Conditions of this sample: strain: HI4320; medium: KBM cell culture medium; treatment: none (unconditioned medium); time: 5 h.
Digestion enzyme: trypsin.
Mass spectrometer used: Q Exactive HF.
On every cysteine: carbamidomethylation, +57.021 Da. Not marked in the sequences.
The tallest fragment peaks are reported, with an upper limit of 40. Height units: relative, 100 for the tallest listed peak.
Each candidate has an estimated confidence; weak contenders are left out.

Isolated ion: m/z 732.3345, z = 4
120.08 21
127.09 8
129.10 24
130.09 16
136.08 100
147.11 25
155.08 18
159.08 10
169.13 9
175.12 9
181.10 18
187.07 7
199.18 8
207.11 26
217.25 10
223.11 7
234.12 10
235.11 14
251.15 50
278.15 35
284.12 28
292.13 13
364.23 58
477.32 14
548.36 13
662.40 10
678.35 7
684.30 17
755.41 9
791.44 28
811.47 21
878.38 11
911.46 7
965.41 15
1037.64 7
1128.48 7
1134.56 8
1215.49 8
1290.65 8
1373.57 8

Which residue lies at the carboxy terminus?
K = lysine.

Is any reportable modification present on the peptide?
No modifications to list.

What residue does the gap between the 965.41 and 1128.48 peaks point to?
The separation is 163.07, consistent with tyrosine (Y) at residue mass 163.06.

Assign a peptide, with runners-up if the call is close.
LHLIANEPGEYQGMSASYSGHGFSDMK, probability 0.99

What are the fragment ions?
| m/z | ion |
|---|---|
| 120.08 | Imm-F |
| 127.09 | internal PG-CO |
| 129.10 | y1-H2O+ |
| 130.09 | y1-NH3+ |
| 136.08 | Imm-Y |
| 147.11 | y1+ |
| 155.08 | internal PG |
| 159.08 | internal SA |
| 187.07 | internal GE |
| 207.11 | internal FS-CO |
| 235.11 | internal FS |
| 251.15 | b2+ |
| 278.15 | y2+ |
| 284.12 | internal EPG |
| 292.13 | internal YQ |
| 364.23 | b3+ |
| 477.32 | b4+ |
| 548.36 | b5+ |
| 662.40 | b6+ |
| 684.30 | y6+ |
| 791.44 | b7+ |
| 878.38 | y8+ |
| 965.41 | y9+ |
| 1128.48 | y10+ |
| 1215.49 | y11+ |
| 1373.57 | y13+ |

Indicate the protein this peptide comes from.
Ubiquinol oxidase subunit 2 (cyoA, B4EU46, Proteus mirabilis), residues 193 to 219.

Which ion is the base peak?
At m/z 136.08 the ion is Imm-Y, which denotes the immonium ion of tyrosine.

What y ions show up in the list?
y1, y2, y6, y8, y9, y10, y11 and y13.

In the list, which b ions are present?
b2, b3, b4, b5, b6 and b7.